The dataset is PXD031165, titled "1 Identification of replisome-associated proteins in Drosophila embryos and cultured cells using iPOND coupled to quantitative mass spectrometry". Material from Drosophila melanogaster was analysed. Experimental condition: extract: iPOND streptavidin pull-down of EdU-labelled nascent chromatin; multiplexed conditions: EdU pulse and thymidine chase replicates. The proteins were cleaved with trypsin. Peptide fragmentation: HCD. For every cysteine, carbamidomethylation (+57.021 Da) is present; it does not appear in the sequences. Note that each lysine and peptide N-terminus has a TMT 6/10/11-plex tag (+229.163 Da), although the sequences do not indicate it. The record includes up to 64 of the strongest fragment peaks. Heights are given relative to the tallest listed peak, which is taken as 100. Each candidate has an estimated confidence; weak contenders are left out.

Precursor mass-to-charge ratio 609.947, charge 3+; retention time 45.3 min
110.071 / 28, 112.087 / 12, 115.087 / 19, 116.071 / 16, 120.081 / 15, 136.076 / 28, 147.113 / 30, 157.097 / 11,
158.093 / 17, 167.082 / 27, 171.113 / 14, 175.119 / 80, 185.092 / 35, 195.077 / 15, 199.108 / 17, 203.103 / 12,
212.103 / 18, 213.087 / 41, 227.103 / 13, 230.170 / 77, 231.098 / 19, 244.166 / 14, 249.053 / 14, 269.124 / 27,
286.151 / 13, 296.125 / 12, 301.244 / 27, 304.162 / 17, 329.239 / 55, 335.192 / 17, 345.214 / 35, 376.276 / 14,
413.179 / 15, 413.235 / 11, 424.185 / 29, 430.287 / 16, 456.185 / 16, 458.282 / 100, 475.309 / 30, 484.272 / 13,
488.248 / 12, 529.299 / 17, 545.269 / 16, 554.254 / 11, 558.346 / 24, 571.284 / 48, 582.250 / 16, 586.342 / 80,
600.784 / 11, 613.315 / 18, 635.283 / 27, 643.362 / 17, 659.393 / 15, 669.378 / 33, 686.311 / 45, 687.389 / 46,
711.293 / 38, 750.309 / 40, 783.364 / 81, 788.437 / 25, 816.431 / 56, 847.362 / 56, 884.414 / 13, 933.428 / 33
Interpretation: VEQTETPDM(+15.99)M(+15.99)TER, probability 0.99
PTMs: oxidation on M9 and oxidation on M10
Calculated mass: 1826.8229 Da
Cleavages seen: 8 of 12
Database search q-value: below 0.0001
Precursor neutral mass: 1826.819 Da
Ion assignments:
110.071 / 28 [unknown], 112.087 / 12 [R-NH3 immonium], 115.087 / 19 [unknown], 116.071 / 16 [unknown], 120.081 / 15 [unknown], 136.076 / 28 [unknown], 147.113 / 30 [unknown], 157.097 / 11 [unknown],
158.093 / 17 [y1-NH3], 167.082 / 27 [unknown], 171.113 / 14 [unknown], 175.119 / 80 [y1], 185.092 / 35 [unknown], 195.077 / 15 [unknown], 199.108 / 17 [unknown], 203.103 / 12 [unknown],
212.103 / 18 [unknown], 213.087 / 41 [unknown], 227.103 / 13 [unknown], 230.170 / 77 [whole tag], 231.098 / 19 [unknown], 244.166 / 14 [unknown], 249.053 / 14 [unknown], 269.124 / 27 [unknown],
286.151 / 13 [y2-H2O], 296.125 / 12 [unknown], 301.244 / 27 [a1], 304.162 / 17 [y2], 329.239 / 55 [b1], 335.192 / 17 [unknown], 345.214 / 35 [unknown], 376.276 / 14 [unknown],
413.179 / 15 [unknown], 413.235 / 11 [unknown], 424.185 / 29 [y7-CH4SO++], 430.287 / 16 [a2], 456.185 / 16 [y7++], 458.282 / 100 [b2], 475.309 / 30 [unknown], 484.272 / 13 [unknown],
488.248 / 12 [y4-CH4SO], 529.299 / 17 [unknown], 545.269 / 16 [unknown], 554.254 / 11 [unknown], 558.346 / 24 [a3], 571.284 / 48 [unknown], 582.250 / 16 [unknown], 586.342 / 80 [b3],
600.784 / 11 [unknown], 613.315 / 18 [unknown], 635.283 / 27 [y5-CH4SO], 643.362 / 17 [unknown], 659.393 / 15 [a4], 669.378 / 33 [b4-H2O], 686.311 / 45 [unknown], 687.389 / 46 [b4],
711.293 / 38 [unknown], 750.309 / 40 [y12++], 783.364 / 81 [unknown], 788.437 / 25 [a5], 816.431 / 56 [b5], 847.362 / 56 [y7-CH4SO], 884.414 / 13 [unknown], 933.428 / 33 [unknown]